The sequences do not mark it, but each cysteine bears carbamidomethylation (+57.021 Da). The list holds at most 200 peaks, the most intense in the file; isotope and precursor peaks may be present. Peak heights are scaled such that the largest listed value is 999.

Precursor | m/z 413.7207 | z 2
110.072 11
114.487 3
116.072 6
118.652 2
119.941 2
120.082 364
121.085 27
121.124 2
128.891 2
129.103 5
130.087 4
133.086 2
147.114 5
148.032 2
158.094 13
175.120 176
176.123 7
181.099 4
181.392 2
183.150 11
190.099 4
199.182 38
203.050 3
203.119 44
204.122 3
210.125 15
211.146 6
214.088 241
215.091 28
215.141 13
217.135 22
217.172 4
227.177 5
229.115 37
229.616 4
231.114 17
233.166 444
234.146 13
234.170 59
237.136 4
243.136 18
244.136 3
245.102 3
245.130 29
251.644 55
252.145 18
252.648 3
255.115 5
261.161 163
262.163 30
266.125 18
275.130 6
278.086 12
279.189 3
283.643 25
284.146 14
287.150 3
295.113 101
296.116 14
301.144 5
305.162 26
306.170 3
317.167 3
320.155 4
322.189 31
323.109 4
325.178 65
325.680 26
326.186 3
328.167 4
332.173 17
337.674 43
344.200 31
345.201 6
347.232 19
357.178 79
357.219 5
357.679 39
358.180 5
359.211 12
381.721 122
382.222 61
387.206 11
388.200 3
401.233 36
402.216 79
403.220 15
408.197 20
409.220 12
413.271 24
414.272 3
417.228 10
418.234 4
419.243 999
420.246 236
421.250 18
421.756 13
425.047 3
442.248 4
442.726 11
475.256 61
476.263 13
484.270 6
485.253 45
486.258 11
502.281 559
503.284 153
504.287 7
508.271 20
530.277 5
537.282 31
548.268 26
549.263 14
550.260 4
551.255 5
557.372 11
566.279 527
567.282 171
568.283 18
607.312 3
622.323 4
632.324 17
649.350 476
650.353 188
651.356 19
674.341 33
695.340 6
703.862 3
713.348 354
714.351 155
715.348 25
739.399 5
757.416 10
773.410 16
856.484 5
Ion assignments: [(175.120, "y1 +R"), (322.189, "y2 +F"), (419.243, "y3 +P"), (566.279, "y4 +M(ox)"), (283.643, "y4²⁺"), (713.348, "y5 +F"), (357.178, "y5²⁺"), (261.161, "b2 +IF"), (408.197, "b3 +M(ox)"), (158.094, "y1-NH3"), (305.162, "y2-NH3"), (401.233, "y3-H2O"), (402.216, "y3-NH3"), (502.281, "y4-CH4SO"), (548.268, "y4-H2O"), (251.644, "y4-CH4SO²⁺"), (275.130, "y4-NH3²⁺"), (649.350, "y5-CH4SO"), (325.178, "y5-CH4SO²⁺"), (344.200, "b3-CH4SO"), (233.166, "a2"), (381.721, "prec-CH4SO²⁺"), (217.135, "PF-CO internal"), (245.130, "PF internal"), (295.113, "FM(ox) internal"), (120.082, "imm. F"), (121.085, "imm. F M+1"), (176.123, "y1 M+1"), (234.170, "a2 M+1"), (252.145, "y4-CH4SO²⁺ M+1"), (252.648, "y4-CH4SO²⁺ M+2"), (262.163, "b2 M+1"), (284.146, "y4²⁺ M+1"), (296.116, "FM(ox) internal M+1"), (325.680, "y5-CH4SO²⁺ M+1"), (345.201, "b3-CH4SO M+1"), (357.679, "y5²⁺ M+1"), (358.180, "y5²⁺ M+2"), (382.222, "prec-CH4SO²⁺ M+1"), (403.220, "y3-NH3 M+1"), (420.246, "y3 M+1"), (421.250, "y3 M+2"), (503.284, "y4-CH4SO M+1"), (504.287, "y4-CH4SO M+2"), (567.282, "y4 M+1"), (568.283, "y4 M+2"), (650.353, "y5-CH4SO M+1"), (651.356, "y5-CH4SO M+2"), (714.351, "y5 M+1"), (715.348, "y5 M+2")]
Putative IDs:
#1 IFM(ox)PFR - almost certain, 99%
Error: +7.4 ppm
Protein match: Sideroflexin-5 (SFXN5, Q8TD22)
Observed mass: 825.427 Da
Order taken from the database: none

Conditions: The sample was prepared from Homo sapiens. Proteolytic enzyme: trypsin. Peptides were fragmented with HCD.